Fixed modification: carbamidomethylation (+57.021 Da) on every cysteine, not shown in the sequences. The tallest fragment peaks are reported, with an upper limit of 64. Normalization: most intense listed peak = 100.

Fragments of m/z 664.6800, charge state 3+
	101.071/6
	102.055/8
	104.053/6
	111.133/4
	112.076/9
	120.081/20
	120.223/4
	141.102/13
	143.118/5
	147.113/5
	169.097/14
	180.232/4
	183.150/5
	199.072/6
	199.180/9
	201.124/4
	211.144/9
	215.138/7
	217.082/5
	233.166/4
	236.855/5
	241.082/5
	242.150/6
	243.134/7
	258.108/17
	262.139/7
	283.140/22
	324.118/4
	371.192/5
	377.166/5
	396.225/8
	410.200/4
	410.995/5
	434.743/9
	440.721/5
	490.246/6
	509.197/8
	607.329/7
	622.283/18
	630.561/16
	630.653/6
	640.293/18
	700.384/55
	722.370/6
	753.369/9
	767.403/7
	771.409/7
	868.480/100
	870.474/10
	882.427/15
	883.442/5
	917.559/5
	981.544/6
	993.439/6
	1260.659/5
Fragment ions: 147.113 is y1 | 262.139 is y2 | 377.166 is y3 | 490.246 is y4 | 700.384 is y6 | 771.409 is y7 | 868.480 is y8 | 434.743 is y8++ | 981.544 is y9 | 640.293 is b6 | 753.369 is b7 | 882.427 is b8 | 324.118 is b3-H2O | 509.197 is b5-H2O | 622.283 is b6-H2O | 993.439 is b9-H2O | 102.055 is a1 | 217.082 is a2 | 141.102 is int. PA-CO | 169.097 is int. PA | 183.150 is int. LP-CO | 211.144 is int. LP | 215.138 is int. LQ[Deamidated]-CO | 243.134 is int. LQ[Deamidated] | 283.140 is int. PAN | 396.225 is int. PANI
Peptide call: EDPANILQ[Deamidated]ELPAPLLDDK (fair); EDPANILQELPAPLLDDK picked at isotope +1 (speculative)
Deamidation and a 13C precursor both add about 1 Da.
Protein: Elongator complex protein 4 (ELP4, Q96EB1)
Organism: Homo sapiens

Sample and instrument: Organism of origin: Homo sapiens. Protease: trypsin. Fragmentation | HCD.